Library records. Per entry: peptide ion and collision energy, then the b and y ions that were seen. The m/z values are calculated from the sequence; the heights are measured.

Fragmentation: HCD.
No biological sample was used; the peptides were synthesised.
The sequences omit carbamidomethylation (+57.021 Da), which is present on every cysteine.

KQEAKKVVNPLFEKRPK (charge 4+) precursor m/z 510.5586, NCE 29
    147.113 : 60 = y1+
    244.166 : 40 = y2+
    264.684 : 20 = y4++
    357.219 : 30 = b6++
    374.893 : 50 = b10+++
    386.203 : 10 = b3+
    400.267 : 20 = y3+
    402.740 : 20 = y6++
    485.633 : 20 = y12+++
    507.808 : 30 = y8++
    513.309 : 90 = b9++
    528.362 : 20 = y4+
    552.010 : 20 = y14+++
    561.835 : 20 = b10++
    564.830 : 30 = y9++
    585.336 : 30 = b5+
    595.024 : 30 = y15+++
    614.364 : 50 = y10++
    618.377 : 30 = b11++
    631.707 : 30 = b16+++
    637.711 : 100 = y16+++
    657.404 : 40 = y5+
    663.898 : 70 = y11++
    691.911 : 10 = b12++
    727.946 : 20 = y12++
    756.433 : 20 = b13++
    804.473 : 100 = y6+

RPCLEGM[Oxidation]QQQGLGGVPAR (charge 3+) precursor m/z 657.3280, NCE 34
    175.119 : 31 = y1+
    254.161 : 13 = b2+
    343.209 : 39 = y3+
    357.174 : 6 = b6++
    414.192 : 5 = b3+
    430.691 : 14 = b7++
    442.277 : 4 = y4+
    494.721 : 10 = b8++
    499.299 : 25 = y5+
    527.276 : 15 = b4+
    556.320 : 100 = y6+
    558.750 : 11 = b9++
    622.779 : 4 = b10++
    629.322 : 4 = y12++
    651.290 : 14 = b11++
    656.318 : 26 = b5+
    657.833 : 36 = y13++
    669.404 : 27 = y7+
    713.340 : 36 = b6+
    726.426 : 90 = y8+
    854.484 : 38 = y9+
    860.375 : 38 = b7+
    982.543 : 9 = y10+
    988.434 : 22 = b8+
    1116.492 : 6 = b9+
    1301.573 : 6 = b11+

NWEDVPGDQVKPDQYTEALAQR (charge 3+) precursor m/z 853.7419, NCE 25
    301.130 : 18 = b2+
    430.172 : 7 = b3+
    545.199 : 16 = b4+
    558.336 : 1 = y5+
    644.267 : 11 = b5+
    646.318 : 2 = y11++
    710.365 : 3 = y12++
    788.426 : 2 = y7+
    823.928 : 3 = y14++
    909.953 : 3 = y16++
    951.489 : 1 = y8+
    958.479 : 100 = y17++
    1008.013 : 9 = y18++
    1065.527 : 17 = y19++
    1079.548 : 2 = y9+
    1130.048 : 27 = y20++
    1291.628 : 7 = y11+
    1419.723 : 1 = y12+

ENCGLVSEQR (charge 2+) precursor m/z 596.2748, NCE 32
    175.119 : 8 = y1+
    244.093 : 8 = b2+
    303.178 : 23 = y2+
    404.123 : 5 = b3+
    432.220 : 11 = y3+
    461.145 : 3 = b4+
    474.732 : 5 = y8++
    519.252 : 100 = y4+
    574.229 : 3 = b5+
    618.321 : 94 = y5+
    731.405 : 21 = y6+
    788.426 : 59 = y7+
    948.457 : 33 = y8+